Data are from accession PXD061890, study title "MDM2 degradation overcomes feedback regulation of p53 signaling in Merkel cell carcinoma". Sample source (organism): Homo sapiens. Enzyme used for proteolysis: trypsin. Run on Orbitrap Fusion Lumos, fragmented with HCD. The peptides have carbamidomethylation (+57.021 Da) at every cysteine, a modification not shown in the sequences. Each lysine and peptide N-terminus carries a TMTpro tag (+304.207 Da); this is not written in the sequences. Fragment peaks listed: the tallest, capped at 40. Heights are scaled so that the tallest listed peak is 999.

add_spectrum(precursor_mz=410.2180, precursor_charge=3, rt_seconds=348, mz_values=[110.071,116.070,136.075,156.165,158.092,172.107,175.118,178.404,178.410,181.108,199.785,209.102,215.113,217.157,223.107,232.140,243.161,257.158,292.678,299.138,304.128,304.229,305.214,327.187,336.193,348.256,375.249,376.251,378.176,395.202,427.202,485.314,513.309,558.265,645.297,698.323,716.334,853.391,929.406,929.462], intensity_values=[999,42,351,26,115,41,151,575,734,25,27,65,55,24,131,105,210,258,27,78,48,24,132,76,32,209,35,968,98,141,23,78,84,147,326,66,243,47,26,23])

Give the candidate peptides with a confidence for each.
AHASYYGR
Probability correct: 0.99
Not ruled out: none

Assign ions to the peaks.
175.118 -> y1, 232.140 -> y2, 395.202 -> y3, 558.265 -> y4, 645.297 -> y5, 716.334 -> y6, 853.391 -> y7, 427.202 -> y7^2, 376.251 -> b1, 513.309 -> b2, 257.158 -> b2^2, 292.678 -> b3^2, 336.193 -> b4^2, 158.092 -> y1-NH3, 215.113 -> y2-NH3, 378.176 -> y3-NH3, 698.323 -> y6-H2O, 327.187 -> b4-H2O^2, 348.256 -> a1, 485.314 -> a2, 181.108 -> internal HA-CO, 209.102 -> internal HA, 110.071 -> imm. H, 136.075 -> imm. Y, 305.214 -> whole tag

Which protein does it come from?
Isoform 3 of SUN domain-containing protein 1 (SUN1, O94901-3), residues 286 to 293; number of other genes with the same peptide: 1.

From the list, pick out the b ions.
b1, b2, b3 and b4.

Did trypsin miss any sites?
No.